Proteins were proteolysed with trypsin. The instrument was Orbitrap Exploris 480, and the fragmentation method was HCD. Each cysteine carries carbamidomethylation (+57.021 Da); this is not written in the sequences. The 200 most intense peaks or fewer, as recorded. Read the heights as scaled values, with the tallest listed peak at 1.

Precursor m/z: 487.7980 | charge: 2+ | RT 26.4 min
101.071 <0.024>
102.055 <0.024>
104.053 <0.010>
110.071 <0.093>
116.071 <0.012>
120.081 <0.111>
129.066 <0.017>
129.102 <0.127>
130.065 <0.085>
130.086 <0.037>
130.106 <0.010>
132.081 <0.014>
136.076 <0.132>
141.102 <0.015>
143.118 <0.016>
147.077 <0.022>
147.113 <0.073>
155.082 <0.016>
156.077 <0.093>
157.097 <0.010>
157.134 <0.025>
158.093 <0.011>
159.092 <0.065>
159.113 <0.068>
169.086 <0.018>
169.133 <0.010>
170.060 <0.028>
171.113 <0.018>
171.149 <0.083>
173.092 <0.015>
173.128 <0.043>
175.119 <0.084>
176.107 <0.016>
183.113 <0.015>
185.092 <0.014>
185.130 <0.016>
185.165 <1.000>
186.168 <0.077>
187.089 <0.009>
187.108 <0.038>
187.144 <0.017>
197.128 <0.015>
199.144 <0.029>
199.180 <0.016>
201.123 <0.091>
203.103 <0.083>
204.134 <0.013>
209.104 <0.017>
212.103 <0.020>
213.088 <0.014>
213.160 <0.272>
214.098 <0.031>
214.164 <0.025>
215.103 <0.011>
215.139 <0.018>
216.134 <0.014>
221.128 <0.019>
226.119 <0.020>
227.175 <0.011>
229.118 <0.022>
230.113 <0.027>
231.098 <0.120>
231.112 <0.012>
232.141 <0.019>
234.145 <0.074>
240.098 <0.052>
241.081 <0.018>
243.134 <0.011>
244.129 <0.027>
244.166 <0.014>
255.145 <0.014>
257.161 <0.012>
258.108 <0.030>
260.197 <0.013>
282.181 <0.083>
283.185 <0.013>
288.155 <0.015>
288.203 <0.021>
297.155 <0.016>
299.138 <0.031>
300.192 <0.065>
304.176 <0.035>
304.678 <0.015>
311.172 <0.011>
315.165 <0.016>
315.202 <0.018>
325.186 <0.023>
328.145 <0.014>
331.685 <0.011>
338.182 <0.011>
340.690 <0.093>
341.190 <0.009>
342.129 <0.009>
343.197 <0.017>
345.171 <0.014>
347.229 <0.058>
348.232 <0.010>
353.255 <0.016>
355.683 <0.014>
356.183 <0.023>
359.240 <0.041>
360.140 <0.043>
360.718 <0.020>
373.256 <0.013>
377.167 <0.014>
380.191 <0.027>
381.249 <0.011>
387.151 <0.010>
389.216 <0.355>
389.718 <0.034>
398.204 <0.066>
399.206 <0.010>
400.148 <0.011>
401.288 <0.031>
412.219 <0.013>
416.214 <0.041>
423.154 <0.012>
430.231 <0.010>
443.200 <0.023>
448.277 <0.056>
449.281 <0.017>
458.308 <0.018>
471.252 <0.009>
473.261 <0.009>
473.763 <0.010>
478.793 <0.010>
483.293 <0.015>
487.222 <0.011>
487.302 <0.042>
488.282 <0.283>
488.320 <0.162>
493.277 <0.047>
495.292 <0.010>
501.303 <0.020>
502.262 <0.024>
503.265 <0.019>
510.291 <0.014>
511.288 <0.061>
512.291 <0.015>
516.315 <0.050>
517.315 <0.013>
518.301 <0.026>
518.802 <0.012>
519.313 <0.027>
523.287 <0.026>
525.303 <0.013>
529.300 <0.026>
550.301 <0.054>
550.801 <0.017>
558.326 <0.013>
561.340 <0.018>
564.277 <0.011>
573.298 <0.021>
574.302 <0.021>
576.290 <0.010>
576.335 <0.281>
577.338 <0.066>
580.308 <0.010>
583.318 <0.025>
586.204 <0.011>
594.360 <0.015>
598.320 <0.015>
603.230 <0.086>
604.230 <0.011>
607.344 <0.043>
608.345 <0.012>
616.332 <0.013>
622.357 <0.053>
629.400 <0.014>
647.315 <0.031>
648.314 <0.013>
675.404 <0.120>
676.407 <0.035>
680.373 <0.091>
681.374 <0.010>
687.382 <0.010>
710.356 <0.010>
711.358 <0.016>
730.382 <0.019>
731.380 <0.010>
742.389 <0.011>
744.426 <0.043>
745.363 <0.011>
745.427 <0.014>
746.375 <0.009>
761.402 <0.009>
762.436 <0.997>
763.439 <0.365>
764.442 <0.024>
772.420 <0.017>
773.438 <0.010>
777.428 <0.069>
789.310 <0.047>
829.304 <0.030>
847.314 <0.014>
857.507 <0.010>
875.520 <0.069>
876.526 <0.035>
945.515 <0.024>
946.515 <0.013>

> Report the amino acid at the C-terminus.
Lysine, symbol K.

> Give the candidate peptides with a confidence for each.
VISVGATISK
Match probability: 0.99

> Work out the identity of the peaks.
y1	147.113
y2	234.145
y3	347.229
y4	448.277
y5	519.313
y6	576.335
y7	675.404
y8	762.436
y9	875.520
b2	213.160
b3	300.192
y1-H2O	129.102
y1-NH3	130.086
y2-H2O	216.134
y5-H2O	501.303
y6-H2O	558.326
y8-H2O	744.426
y9-H2O	857.507
b3-H2O	282.181
b4-H2O	381.249
a2	185.165
parent-H2O^2	478.793
int(GA-CO)	101.071
int(GA)	129.066
int(AT-H2O)	155.082
int(VG)	157.097
int(SV-CO)	159.113
int(AT)	173.092
int(IS-CO)	173.128
int(IS-H2O)	183.113
int(SV)	187.108
int(TI-CO)	187.144
int(TI-H2O)	197.128
int(IS)	201.123
int(GAT-H2O)	212.103
int(TI)	215.139
int(SVG-H2O)	226.119
int(GAT)	230.113
int(SVG)	244.129
int(SVGA)	315.165
int(GATI)	343.197
y1-H2O M+1	130.106
a2 M+1	186.168
b2 M+1	214.164
b3-H2O M+1	283.185
y3 M+1	348.232
y4 M+1	449.281
y6 M+1	577.338
y7 M+1	676.407
y8-H2O M+1	745.427
y8 M+1	763.439
y8 M+2	764.442
y9 M+1	876.526

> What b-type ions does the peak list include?
b2 and b3.

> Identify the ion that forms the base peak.
The peak at m/z 185.165 is a2: the first 2 residues (VI), charge 1+, minus CO.

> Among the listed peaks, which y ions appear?
y1, y2, y3, y4, y5, y6, y7, y8 and y9.